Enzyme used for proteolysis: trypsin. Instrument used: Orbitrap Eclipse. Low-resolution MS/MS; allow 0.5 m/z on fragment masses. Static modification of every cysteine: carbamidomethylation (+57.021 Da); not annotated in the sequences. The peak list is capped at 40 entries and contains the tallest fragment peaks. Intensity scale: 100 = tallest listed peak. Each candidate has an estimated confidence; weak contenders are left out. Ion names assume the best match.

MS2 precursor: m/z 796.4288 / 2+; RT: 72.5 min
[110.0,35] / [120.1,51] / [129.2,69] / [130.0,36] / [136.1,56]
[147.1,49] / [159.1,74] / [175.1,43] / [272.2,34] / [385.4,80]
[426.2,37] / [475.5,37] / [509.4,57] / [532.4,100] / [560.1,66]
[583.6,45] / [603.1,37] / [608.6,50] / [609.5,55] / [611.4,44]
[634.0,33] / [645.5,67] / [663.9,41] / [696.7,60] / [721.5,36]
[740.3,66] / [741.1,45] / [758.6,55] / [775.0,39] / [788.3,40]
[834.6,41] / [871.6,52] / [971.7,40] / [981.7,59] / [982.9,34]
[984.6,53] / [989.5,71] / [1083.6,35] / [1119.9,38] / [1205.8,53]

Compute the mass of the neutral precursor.
Taking the proton mass 1.00728 off the m/z and then multiplying by 2 gives 1590.843 Da.

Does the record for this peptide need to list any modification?
Negative.

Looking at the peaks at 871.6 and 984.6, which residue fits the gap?
Difference 113.0, in line with leucine or isoleucine (L/I) (residue mass 113.1).

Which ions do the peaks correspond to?
120.1: immonium F, 147.1: y1, 272.2: b3, 509.4: y5, 560.1: y10 2+, 611.4: b6, 696.7: y13 2+, 721.5: y7, 740.3: y14 2+, 834.6: y8, 871.6: b8, 981.7: y9, 982.9: y9 isotope, 984.6: b9, 1083.6: b10, 1205.8: y11

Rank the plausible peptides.
1. LSADSHFLLVGSFAK - almost certain, 99%

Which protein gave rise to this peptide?
Strictosidine synthase subfamily protein (TGME49_289580, S8F003), residues 427 to 441.

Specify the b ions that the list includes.
b3, b6, b8, b9 and b10.

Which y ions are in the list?
y1, y5, y7, y8, y9, y10, y11, y13 and y14.

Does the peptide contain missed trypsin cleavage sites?
Missed cleavages: none.